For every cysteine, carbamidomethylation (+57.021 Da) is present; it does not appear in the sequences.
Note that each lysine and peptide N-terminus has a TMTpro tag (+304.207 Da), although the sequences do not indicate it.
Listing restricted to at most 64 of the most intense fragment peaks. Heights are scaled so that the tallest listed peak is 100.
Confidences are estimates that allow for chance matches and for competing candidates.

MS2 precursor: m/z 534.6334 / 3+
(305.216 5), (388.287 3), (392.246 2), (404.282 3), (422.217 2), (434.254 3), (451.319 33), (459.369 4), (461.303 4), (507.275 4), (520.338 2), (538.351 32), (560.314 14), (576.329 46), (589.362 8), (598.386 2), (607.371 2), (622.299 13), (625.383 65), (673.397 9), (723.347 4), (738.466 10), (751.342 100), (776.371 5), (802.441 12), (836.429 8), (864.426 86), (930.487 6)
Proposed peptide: SDDELLSSK
Conf.: very high, 99%
Lower-ranked matches: none found
Mods: only the fixed ones
Chemical formula: C56[13C]14H118N12[15N]4O25
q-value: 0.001
Order not fixed by the main ion series: none
Fragment assignments:
mz,ion
451.319,y1
538.351,y2
625.383,y3
738.466,y4
392.246,b1
507.275,b2
622.299,b3
751.342,b4
864.426,b5
520.338,y2-18
607.371,y3-18
723.347,a4
836.429,a5
305.216,whole tag

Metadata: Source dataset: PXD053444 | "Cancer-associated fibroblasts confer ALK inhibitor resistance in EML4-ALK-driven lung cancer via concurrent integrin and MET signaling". The sample was sourced from Homo sapiens. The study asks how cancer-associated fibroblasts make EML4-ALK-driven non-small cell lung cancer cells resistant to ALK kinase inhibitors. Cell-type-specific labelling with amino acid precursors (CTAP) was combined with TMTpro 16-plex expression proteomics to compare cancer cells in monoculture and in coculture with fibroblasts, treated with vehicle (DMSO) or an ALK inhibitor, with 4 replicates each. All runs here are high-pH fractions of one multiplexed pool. Experimental condition: run type: fraction series; extract: whole proteome (no phospho-enrichment); tmt channels: vehicle (DMSO) or ALK inhibitor (AL1), monoculture or coculture with fibroblasts, 4 replicates each; fraction: 08. The proteins underwent trypsin digestion. Recorded on Q Exactive.